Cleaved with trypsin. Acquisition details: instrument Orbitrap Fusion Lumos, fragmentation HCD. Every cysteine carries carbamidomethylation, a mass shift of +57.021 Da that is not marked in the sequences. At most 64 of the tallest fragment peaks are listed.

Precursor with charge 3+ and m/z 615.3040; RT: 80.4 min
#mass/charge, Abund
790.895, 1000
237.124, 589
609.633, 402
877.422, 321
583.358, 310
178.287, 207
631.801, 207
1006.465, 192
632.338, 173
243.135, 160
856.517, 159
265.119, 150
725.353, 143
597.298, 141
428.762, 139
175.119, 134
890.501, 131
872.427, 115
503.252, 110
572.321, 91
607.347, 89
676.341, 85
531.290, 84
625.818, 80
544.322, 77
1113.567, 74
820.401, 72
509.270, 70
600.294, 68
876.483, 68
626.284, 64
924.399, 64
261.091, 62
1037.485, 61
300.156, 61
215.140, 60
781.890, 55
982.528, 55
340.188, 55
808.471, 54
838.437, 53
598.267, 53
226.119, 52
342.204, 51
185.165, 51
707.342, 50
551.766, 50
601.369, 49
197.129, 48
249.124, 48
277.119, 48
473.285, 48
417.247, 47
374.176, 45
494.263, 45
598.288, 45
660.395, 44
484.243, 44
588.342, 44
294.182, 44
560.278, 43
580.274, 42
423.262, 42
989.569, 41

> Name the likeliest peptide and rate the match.
FESYVVIEGGMTNLER, secure, 99%

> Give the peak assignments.
175.12 → y1
249.12 → a2
277.12 → b2
300.16 → internal IEG
342.20 → internal VIE
417.25 → y3
531.29 → y4
551.77 → y10-NH3 2+
560.28 → y10 2+
598.29 → a5
609.63 → parent-NH3 3+
626.28 → b5
632.34 → y5
707.34 → b6-H2O
725.35 → b6
820.40 → y7
838.44 → b7
877.42 → y8
1006.47 → y9

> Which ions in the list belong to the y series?
y1, y3, y4, y5, y7, y8, y9 and y10.

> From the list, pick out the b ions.
b2, b5, b6 and b7.

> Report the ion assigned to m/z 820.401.
Peak at m/z 820.401, assigned y7: the last 7 residues (GMTNLER), charge 1+.

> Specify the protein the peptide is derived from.
DNA-directed RNA polymerase subunit beta' (rpoC, P0A8T8), residues 141 to 156.